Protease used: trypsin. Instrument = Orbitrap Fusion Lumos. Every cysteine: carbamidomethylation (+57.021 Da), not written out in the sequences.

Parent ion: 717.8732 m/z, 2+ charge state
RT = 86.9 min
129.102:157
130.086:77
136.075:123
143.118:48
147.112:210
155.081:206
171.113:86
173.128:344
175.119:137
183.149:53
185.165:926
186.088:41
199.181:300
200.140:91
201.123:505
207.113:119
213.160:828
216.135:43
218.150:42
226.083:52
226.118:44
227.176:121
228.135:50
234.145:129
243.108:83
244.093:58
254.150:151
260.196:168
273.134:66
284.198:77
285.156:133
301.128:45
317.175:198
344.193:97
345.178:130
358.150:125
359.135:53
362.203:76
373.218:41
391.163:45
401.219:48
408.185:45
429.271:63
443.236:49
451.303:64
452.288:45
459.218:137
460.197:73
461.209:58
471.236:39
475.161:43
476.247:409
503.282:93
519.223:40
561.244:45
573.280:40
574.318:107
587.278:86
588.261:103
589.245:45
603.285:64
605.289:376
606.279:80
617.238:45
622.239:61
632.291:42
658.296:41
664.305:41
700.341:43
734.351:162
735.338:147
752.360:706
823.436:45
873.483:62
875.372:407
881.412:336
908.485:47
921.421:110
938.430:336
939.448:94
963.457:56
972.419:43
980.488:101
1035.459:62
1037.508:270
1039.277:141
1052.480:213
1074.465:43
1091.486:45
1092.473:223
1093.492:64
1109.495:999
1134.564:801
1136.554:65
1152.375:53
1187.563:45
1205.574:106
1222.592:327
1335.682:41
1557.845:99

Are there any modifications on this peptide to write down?
No, there is none to report.

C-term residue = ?
Lysine [K].

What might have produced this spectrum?
* VLIGNWFENQSK	99%

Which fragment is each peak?
y1-H2O+: 129.10
y1-NH3+: 130.09
internal-IG-CO: 143.12
y1+: 147.11
internal-IG: 171.11
a2+: 185.17
internal-LI-CO: 199.18
b2+: 213.16
y2-H2O+: 216.14
internal-EN-H2O: 226.08
internal-LI: 227.18
y2+: 234.15
internal-NQ: 243.11
internal-EN: 244.09
internal-NW-CO: 273.13
internal-LIG: 284.20
internal-IGN: 285.16
internal-NW: 301.13
y3-H2O+: 344.19
y3-NH3+: 345.18
internal-GNW: 358.15
y3+: 362.20
internal-FEN: 391.16
y4-NH3+: 459.22
y7-NH3++: 461.21
internal-IGNW: 471.24
y4+: 476.25
internal-FENQ: 519.22
y5-H2O+: 587.28
y5-NH3+: 588.26
y10-NH3++: 603.29
y5+: 605.29
y6-H2O+: 734.35
y6-NH3+: 735.34
y6+: 752.36
y7+: 938.43
y8-NH3+: 1035.46
y8+: 1052.48
y9-H2O+: 1091.49
y9-NH3+: 1092.47
y9+: 1109.50
y10+: 1222.59
y11+: 1335.68

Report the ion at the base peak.
That's y9+ at m/z 1109.495, in other words the last 9 residues (GNWFENQSK), charge 1+.

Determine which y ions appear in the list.
y1, y2, y3, y4, y5, y6, y7, y8, y9, y10 and y11.